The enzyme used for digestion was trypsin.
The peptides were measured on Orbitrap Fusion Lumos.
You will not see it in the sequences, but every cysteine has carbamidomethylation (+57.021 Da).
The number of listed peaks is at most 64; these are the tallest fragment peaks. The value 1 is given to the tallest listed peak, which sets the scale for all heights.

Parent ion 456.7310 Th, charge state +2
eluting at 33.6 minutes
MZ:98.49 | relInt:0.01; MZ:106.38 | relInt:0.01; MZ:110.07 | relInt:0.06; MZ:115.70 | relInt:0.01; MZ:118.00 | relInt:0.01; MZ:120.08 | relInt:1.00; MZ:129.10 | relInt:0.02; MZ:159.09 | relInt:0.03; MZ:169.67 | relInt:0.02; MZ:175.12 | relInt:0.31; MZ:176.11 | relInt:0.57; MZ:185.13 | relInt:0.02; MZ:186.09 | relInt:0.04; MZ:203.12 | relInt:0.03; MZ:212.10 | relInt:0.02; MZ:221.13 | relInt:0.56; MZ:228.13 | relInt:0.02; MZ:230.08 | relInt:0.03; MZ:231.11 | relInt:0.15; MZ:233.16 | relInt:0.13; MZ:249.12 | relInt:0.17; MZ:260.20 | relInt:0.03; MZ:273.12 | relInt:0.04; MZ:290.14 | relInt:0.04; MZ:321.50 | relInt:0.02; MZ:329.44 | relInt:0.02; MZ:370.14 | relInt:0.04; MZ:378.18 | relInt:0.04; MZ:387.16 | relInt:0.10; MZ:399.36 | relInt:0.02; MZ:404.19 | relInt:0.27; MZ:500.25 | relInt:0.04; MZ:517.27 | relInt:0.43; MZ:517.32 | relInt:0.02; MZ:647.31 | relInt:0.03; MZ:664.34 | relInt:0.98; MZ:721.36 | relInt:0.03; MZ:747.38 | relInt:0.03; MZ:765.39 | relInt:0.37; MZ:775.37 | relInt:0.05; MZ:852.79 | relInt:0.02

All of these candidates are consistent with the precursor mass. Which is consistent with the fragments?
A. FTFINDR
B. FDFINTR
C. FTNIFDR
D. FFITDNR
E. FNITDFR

FTFINDR, listed as A.

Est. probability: 99%
Peak assignments: 120.08 -> imm(F), 664.34 -> y5, 221.13 -> a2, 517.27 -> y4, 765.39 -> y6, 175.12 -> y1, 404.19 -> y3, 249.12 -> b2, 231.11 -> b2-H2O, 387.16 -> y3-NH3, 500.25 -> y4-NH3, 273.12 -> y2-NH3, 378.18 -> b3-H2O, 290.14 -> y2, 647.31 -> y5-NH3, 230.08 -> int. ND, 747.38 -> y6-H2O, 228.13 -> int. IN